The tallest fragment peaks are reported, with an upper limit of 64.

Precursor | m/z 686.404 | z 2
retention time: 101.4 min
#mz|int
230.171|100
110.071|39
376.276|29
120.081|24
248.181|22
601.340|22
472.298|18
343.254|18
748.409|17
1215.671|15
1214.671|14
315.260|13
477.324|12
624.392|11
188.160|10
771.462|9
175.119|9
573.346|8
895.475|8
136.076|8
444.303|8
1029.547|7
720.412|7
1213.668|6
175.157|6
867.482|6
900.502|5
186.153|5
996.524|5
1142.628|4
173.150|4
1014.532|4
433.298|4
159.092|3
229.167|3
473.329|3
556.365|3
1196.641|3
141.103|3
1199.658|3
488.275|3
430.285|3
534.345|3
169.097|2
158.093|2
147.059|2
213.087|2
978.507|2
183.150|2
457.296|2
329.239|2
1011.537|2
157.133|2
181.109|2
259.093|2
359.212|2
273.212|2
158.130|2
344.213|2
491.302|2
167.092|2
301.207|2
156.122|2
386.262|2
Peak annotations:
ion	m/z
y1	376.276
y2	477.324
y3	624.392
y4	771.462
y5	900.502
y6	1029.547
b1	343.254
b2	472.298
b3	601.340
b4	748.409
b5	895.475
b6	996.524
y6-18	1011.537
b6-18	978.507
a1	315.260
a2	444.303
a3	573.346
a4	720.412
a5	867.482
immonium F	120.081
whole tag	230.171
Putative peptide: [TMT6plex]-LEEFFTK[TMT6plex]
P(correct): 0.85
Also possible: [TMT6plex]-IEEFFTK[TMT6plex] [0.10]
Modified residues: a TMT 6/10/11-plex tag on the N-terminus and a TMT 6/10/11-plex tag on K7; Chemical formula: C60[13C]8H104N10[15N]2O17; Bond coverage: 6 of 6; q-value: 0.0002; Precursor neutral mass: 1370.793 Da; Order not shown by the fragments: none

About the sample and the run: The sample was sourced from Homo sapiens. The sample: strain: HUDEP2; material: cells; mixed conditions: wild type and HBB knockout. The proteins underwent trypsin digestion. Tandem mass spectra were obtained on LTQ Orbitrap by means of HCD fragmentation.